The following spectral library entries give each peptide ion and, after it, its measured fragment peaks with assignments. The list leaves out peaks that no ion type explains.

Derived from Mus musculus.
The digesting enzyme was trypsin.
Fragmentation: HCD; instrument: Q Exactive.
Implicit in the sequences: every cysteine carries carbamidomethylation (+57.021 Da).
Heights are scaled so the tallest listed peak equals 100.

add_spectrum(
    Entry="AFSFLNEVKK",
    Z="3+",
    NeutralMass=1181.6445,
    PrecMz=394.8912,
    MZ=np.array([120.0813,207.1132,86.0972,191.1185,129.1027,84.0816,730.4487,235.1082,617.3634,147.1132,357.1788,275.2081,84.0453,374.2775,130.0866,219.1135,87.0561,244.0946,482.7805,456.2440,102.0557]),
    relInt=np.array([100,40,33,31,18,17,14,13,11,7,7,4,4,3,3,3,3,3,2,2,2]),
    label=["F immonium","int. FS-CO","L/I immonium","a2","y1-H2O","K-NH3 immonium","y6","int. FS","y5","y1","int. LNE","y2","E-H2O immonium","y3","y1-NH3","b2","N immonium","int. NE","y8^2","int. LNEV","E immonium"]
)
Probability correct: 99%